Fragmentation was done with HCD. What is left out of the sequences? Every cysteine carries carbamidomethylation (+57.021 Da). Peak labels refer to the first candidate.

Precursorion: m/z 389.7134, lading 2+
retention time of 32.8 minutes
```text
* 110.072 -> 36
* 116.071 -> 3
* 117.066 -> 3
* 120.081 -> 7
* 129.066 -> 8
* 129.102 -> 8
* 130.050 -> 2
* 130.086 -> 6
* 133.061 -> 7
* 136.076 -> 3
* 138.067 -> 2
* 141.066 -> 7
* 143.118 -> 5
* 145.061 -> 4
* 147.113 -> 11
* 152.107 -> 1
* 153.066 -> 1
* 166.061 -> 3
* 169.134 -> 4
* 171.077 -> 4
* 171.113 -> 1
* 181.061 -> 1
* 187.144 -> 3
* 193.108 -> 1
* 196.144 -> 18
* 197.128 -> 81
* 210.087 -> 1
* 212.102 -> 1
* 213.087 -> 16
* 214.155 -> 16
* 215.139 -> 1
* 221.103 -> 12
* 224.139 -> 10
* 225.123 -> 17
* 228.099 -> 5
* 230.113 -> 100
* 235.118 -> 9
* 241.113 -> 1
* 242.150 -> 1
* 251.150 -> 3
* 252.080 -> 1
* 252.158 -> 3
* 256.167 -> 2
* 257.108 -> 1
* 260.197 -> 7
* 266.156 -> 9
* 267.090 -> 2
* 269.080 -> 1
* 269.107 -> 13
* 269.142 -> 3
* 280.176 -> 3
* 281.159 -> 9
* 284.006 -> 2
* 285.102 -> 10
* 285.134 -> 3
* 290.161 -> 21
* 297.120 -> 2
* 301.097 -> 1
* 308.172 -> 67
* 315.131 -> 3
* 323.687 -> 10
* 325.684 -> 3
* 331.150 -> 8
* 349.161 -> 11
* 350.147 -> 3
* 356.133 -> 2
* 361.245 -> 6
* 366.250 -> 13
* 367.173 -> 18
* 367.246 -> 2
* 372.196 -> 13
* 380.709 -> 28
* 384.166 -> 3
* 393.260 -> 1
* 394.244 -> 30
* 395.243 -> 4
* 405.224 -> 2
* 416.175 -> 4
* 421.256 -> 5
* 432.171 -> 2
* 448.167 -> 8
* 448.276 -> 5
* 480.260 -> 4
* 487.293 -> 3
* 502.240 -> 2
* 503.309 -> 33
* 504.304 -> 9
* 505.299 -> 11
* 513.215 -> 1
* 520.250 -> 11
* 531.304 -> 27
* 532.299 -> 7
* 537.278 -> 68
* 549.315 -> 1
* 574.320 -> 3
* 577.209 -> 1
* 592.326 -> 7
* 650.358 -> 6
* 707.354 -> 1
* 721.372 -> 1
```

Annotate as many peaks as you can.
133.061	y1
230.113	y2
367.173	y3
480.260	y4
537.278	y5
269.142	y5²⁺
650.358	y6
325.684	y6²⁺
242.150	b2
549.315	b5
323.687	b6²⁺
212.102	y2-H2O
213.087	y2-NH3
349.161	y3-H2O
350.147	y3-NH3
520.250	y5-NH3
224.139	b2-H2O
225.123	b2-NH3
281.159	b3-H2O
394.244	b4-H2O
531.304	b5-H2O
266.156	b5-H2O²⁺
214.155	a2
380.709	parent-H2O²⁺
143.118	int. LG-CO
171.113	int. LG
235.118	int. HP
251.150	int. LH
308.172	int. GLH
405.224	int. GLHP
421.256	int. LGLH
110.072	immonium H

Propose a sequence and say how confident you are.
QLGLHPN
Assignment confidence: 99%
Lower-ranked matches: none found